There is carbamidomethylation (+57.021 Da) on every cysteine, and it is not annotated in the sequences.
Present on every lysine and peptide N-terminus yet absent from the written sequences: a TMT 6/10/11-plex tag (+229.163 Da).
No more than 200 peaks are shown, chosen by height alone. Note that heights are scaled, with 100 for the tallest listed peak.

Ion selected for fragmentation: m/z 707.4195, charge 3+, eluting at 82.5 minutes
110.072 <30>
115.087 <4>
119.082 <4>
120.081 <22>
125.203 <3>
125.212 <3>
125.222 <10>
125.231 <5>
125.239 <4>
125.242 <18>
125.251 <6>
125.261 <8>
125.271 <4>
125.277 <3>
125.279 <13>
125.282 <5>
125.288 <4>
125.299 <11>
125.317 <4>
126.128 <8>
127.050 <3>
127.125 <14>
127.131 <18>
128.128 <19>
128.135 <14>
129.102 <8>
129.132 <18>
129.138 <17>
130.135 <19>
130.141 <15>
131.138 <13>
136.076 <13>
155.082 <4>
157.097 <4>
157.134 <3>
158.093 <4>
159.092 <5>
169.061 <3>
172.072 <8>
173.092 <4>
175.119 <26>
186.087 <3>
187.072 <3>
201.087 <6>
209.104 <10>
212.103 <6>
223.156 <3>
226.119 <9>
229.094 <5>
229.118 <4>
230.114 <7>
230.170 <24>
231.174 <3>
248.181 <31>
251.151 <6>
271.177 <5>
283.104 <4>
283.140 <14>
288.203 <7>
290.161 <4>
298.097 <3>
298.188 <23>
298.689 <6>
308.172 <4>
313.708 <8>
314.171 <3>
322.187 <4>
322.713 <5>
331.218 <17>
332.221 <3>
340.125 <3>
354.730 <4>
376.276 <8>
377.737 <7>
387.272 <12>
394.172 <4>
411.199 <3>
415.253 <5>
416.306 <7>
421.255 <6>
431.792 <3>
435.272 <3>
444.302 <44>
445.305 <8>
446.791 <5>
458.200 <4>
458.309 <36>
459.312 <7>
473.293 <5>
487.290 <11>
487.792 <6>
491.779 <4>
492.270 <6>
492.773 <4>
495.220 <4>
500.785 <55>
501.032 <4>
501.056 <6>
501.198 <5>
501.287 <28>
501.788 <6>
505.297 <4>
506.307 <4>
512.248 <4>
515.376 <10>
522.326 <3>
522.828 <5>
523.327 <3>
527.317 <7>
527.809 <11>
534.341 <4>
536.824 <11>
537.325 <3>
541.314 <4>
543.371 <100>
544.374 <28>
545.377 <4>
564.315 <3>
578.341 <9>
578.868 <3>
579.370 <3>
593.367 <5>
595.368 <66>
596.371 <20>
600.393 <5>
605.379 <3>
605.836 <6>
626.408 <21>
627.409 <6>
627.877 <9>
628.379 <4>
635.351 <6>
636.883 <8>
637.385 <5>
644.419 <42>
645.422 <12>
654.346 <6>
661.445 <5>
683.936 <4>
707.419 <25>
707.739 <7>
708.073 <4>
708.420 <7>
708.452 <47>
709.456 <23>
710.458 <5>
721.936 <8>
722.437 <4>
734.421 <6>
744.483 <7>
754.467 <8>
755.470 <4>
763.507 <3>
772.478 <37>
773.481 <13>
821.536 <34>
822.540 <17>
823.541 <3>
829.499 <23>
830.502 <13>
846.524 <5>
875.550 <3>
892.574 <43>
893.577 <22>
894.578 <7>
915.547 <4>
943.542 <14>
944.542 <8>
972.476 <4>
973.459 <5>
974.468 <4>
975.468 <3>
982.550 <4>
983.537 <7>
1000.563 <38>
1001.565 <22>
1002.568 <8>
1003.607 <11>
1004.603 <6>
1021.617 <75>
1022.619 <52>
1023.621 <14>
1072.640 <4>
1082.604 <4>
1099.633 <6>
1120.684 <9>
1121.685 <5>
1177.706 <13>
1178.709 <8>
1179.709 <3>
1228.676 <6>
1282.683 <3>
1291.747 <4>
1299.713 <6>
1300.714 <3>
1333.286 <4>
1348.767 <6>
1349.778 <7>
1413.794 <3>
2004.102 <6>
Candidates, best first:
1) TLVTQGNGVEALIHAVLR [0.99]
Modifications: only the fixed ones
Error: +2.4 ppm
Share of listed intensity explained: 67%
Bond coverage: 17 of 17
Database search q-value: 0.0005
Neutral mass: 2119.237 Da
Residues the ladder does not order: none
Annotated peaks:
543.371	b3
1021.617	y9
595.368	y5
1022.619	y9 isotope
444.302	b2
892.574	y8
644.419	b4
1000.563	b8
772.478	b5
458.309	y4
821.536	y7
110.072	imm H
544.374	b3 isotope
175.119	y1
707.419	p³⁺
230.170	intact tag
298.188	y5²⁺
829.499	b6
1001.565	b8 isotope
893.577	y8 isotope
626.408	b4-H2O
596.371	y5 isotope
128.128	tag reporter
130.135	tag reporter
127.131	tag reporter
129.132	tag reporter
129.138	tag reporter
331.218	b1
822.540	y7 isotope
130.141	tag reporter
128.135	tag reporter
943.542	b7
127.125	tag reporter
1023.621	y9 2nd isotope
131.138	tag reporter
773.481	b5 isotope
1177.706	y11
830.502	b6 isotope
387.272	y3
645.422	b4 isotope
1003.607	y9-H2O
209.104	int HA
515.376	a3
578.341	y5-NH3
1120.684	y10
129.102	int GV-CO
944.542	b7 isotope
754.467	b5-H2O
1178.709	y11 isotope
126.128	tag reporter
172.072	int GN
1002.568	b8 2nd isotope
445.305	b2 isotope
894.578	y8 2nd isotope
983.537	b8-NH3
230.114	int TQ
1349.778	y13 isotope
288.203	y2
459.312	y4 isotope
416.306	a2
744.483	a5
201.087	int EA
1299.713	b11
1348.767	y13
251.151	int IH
627.409	b4-H2O isotope
212.103	int TQ-H2O
1228.676	b10
1004.603	y9-H2O isotope
421.255	int IHAV
1099.633	b9
298.689	y5²⁺ isotope
1121.685	y10 isotope
271.177	y2-NH3
446.791	y8²⁺
229.094	int GNG
322.187	int IHA
1291.747	y12
982.550	b8-H2O
1082.604	b9-NH3
915.547	a7
173.092	int EA-CO
229.118	int VE
308.172	int HAV
157.097	int GV
354.730	y6²⁺
545.377	b3 2nd isotope
755.470	b5-H2O isotope
158.093	y1-NH3
435.272	int ALIH
1179.709	y11 2nd isotope
186.087	int QG
231.174	intact tag isotope
314.171	int EAL
823.541	y7 2nd isotope
875.550	y8-NH3
1282.683	b11-NH3
332.221	b1 isotope
223.156	int IH-CO
1300.714	b11 isotope

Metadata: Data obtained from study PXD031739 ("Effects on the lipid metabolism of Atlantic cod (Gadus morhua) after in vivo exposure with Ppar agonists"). The sample material stems from Gadus morhua. Sample details: material: liver. Proteins were proteolysed with trypsin. How were the spectra acquired? On Q Exactive, using HCD.